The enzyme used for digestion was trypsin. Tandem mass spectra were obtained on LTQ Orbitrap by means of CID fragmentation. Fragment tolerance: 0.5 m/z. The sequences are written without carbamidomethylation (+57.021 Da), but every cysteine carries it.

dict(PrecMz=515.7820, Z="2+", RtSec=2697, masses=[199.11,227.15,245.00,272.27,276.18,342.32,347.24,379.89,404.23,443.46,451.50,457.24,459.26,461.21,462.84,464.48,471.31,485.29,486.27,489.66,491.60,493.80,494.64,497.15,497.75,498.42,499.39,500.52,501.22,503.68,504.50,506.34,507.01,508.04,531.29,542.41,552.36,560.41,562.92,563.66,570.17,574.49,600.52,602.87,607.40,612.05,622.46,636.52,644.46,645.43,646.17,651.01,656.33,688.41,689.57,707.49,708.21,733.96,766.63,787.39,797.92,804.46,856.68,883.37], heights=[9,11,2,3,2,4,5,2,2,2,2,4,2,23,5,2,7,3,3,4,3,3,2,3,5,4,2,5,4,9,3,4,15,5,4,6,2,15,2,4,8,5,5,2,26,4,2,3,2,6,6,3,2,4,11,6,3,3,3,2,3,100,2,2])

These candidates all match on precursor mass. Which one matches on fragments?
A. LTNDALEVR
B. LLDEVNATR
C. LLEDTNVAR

The answer is LLDEVNATR, option B.

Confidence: 99%
Ions assigned:
199.11 → a2
227.15 → b2
276.18 → y2
342.32 → b3
347.24 → y3
461.21 → y4
471.31 → b4
507.01 → prec-H2O^2
552.36 → b5-H2O
560.41 → y5
570.17 → b5
689.57 → y6
787.39 → y7-NH3
804.46 → y7